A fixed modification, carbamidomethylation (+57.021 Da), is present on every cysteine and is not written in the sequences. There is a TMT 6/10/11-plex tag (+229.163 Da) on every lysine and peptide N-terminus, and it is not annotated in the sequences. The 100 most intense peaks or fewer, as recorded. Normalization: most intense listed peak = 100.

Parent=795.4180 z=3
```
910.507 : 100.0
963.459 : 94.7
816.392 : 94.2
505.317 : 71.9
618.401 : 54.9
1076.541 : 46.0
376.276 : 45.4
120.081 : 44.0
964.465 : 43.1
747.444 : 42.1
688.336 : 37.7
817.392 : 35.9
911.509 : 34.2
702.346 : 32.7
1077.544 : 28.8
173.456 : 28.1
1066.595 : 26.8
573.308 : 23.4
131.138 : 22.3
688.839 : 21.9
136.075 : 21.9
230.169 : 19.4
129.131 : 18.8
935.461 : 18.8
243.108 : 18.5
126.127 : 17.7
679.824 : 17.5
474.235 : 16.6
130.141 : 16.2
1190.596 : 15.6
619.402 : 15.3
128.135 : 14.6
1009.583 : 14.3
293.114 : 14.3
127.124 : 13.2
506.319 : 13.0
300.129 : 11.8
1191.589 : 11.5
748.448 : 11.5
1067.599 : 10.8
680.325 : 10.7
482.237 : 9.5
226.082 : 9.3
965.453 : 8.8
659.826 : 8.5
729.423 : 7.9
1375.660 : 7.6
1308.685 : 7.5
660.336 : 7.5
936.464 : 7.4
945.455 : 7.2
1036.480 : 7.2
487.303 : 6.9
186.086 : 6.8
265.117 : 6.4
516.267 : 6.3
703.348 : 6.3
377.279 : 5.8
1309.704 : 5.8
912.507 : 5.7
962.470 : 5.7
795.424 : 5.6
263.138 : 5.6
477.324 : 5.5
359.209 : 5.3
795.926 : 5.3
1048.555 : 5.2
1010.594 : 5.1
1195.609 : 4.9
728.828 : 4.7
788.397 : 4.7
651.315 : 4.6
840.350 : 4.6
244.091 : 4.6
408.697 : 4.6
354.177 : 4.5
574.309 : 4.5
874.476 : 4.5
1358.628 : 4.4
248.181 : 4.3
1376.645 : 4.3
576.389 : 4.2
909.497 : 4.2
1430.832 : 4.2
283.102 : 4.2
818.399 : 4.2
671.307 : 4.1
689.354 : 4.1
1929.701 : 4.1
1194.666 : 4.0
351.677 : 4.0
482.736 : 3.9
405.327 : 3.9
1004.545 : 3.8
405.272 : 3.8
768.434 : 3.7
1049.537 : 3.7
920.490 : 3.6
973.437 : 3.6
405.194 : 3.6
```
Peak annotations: 120.08 = immonium F, 126.13 = tag reporter, 127.12 = tag reporter, 128.14 = tag reporter, 129.13 = tag reporter, 130.14 = tag reporter, 131.14 = tag reporter, 136.08 = immonium Y, 186.09 = int. QG, 226.08 = int. EN-H2O, 230.17 = whole tag, 243.11 = int. NQ, 244.09 = int. EN, 263.14 = int. VY, 265.12 = int. YE-CO, 293.11 = int. YE, 300.13 = int. NQG, 359.21 = b1, 376.28 = y1, 377.28 = y1 isotope, 474.24 = b2, 487.30 = y2-H2O, 505.32 = y2, 506.32 = y2 isotope, 573.31 = b3, 574.31 = b3 isotope, 618.40 = y3, 619.40 = y3 isotope, 702.35 = b4, 703.35 = b4 isotope, 729.42 = y4-H2O, 747.44 = y4, 748.45 = y4 isotope, 788.40 = a5, 816.39 = b5, 817.39 = b5 isotope, 818.40 = b5 2nd isotope, 910.51 = y5, 911.51 = y5 isotope, 912.51 = y5 2nd isotope, 935.46 = a6, 936.46 = a6 isotope, 945.46 = b6-H2O, 963.46 = b6, 964.47 = b6 isotope, 1009.58 = y6, 1010.59 = y6 isotope, 1048.56 = a7, 1066.60 = y7, 1067.60 = y7 isotope, 1076.54 = b7, 1077.54 = b7 isotope, 1190.60 = b8, 1191.59 = b8 isotope, 1194.67 = y8, 1308.69 = y9, 1358.63 = b10-NH3, 1375.66 = b10
Best candidate: EDVENFINQGVYEIEK (prob. 99%)
Modified residues: only the fixed ones | Elemental formula: C101[13C]8H168N22[15N]2O35 | Matched intensity: 81% | Bond coverage: 15 of 15 | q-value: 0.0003 | Protein: Serine protease SPPA, chloroplastic (SPPA, Q9C9C0) | Taxon: Arabidopsis thaliana | Neutral mass: 2383.232 Da

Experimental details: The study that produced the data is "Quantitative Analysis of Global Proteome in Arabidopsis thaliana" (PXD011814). Sample source (organism): Arabidopsis thaliana. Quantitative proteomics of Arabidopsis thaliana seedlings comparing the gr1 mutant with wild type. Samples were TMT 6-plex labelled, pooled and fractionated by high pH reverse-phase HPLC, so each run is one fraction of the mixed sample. The sample: material: seedling. The protease here was trypsin. The fragmentation method was HCD, and the measurements were made on Q Exactive.